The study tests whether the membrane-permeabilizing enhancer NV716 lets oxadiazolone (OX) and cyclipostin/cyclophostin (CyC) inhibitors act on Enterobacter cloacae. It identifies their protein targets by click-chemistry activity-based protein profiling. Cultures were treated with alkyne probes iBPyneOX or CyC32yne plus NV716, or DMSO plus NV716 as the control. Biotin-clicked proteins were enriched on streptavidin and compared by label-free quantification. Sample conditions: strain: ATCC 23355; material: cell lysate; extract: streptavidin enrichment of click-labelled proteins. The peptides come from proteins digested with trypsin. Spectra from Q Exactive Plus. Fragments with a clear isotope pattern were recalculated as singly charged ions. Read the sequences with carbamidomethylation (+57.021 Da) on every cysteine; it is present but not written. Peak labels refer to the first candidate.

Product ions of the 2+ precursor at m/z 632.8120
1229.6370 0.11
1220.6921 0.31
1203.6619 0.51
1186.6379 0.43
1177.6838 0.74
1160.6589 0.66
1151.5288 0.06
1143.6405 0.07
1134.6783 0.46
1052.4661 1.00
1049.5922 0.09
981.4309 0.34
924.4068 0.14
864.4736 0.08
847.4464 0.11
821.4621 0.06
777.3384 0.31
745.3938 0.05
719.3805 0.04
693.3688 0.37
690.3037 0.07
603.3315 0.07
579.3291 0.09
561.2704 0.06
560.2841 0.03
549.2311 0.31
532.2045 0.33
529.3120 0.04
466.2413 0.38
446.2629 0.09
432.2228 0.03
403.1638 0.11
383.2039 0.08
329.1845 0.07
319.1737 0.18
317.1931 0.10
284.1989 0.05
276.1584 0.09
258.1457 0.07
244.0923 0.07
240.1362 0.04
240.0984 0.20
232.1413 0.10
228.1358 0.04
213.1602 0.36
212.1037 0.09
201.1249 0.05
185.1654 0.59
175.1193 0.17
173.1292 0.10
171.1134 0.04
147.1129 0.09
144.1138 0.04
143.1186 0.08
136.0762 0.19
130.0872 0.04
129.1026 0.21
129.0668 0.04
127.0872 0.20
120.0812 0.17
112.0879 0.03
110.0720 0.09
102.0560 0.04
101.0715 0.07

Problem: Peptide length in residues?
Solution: Peptide length = 12 residues.

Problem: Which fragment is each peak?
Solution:
y1: 175.1193
y3: 317.1931
y4: 432.2228
y5: 561.2704
y6: 690.3037
y7: 777.3384
y8: 924.4068
y9: 981.4309
y10: 1052.4661
y11: 1151.5288
b2: 213.1602
b3: 284.1989
a2: 185.1654
int. VAG: 228.1358
imm E: 102.0560
imm R-NH3: 112.0879
imm F: 120.0812

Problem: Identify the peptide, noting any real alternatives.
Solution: IVAGFSEEDAAR 0.99

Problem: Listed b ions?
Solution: b2 and b3.

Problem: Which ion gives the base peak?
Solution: That's y10 at m/z 1052.4661, in other words the last 10 residues (AGFSEEDAAR), charge 1+.